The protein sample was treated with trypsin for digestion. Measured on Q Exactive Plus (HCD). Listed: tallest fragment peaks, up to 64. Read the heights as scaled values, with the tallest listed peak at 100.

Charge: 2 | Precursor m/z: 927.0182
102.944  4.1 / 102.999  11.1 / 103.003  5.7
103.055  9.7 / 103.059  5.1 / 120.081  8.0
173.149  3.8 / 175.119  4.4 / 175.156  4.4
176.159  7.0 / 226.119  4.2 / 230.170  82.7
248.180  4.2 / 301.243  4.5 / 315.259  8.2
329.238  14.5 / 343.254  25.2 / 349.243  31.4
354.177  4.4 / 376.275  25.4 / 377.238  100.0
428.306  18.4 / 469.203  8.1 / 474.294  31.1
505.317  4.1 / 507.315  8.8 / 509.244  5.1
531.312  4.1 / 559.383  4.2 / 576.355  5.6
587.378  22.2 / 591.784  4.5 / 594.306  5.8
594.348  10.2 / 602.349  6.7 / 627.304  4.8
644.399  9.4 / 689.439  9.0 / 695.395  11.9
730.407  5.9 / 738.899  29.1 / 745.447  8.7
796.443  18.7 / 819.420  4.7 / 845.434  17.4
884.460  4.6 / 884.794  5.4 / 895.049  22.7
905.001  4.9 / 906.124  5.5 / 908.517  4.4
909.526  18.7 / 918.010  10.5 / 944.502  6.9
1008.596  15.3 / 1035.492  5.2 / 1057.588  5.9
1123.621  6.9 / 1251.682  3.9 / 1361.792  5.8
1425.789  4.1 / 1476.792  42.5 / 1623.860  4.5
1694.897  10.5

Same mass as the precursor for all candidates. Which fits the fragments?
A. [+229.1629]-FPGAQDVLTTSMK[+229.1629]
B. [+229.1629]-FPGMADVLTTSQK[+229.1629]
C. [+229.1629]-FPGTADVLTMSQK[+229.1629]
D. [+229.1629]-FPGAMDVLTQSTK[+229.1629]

Final answer: A, [+229.1629]-FPGAQDVLTTSMK[+229.1629]. Number of matched b and y ions: 19 for A, 6 for B, 6 for C and 8 for D.

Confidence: 0.99
Explained peaks: y1 (376.275); y2 (507.315); y3 (594.348); y4 (695.395); y5 (796.443); y6 (909.526); y7 (1008.596); y8 (1123.621); y9 (1251.682); y12 (1476.792); y12^2 (738.899); b1 (377.238); b2 (474.294); b3 (531.312); b4 (602.349); b5 (730.407); b6 (845.434); b7 (944.502); b8 (1057.588); a1 (349.243); p-18^2 (918.010); internal PGA (226.119); internal PGAQ (354.177); internal PGAQD (469.203); imm(F) (120.081); whole tag (230.170)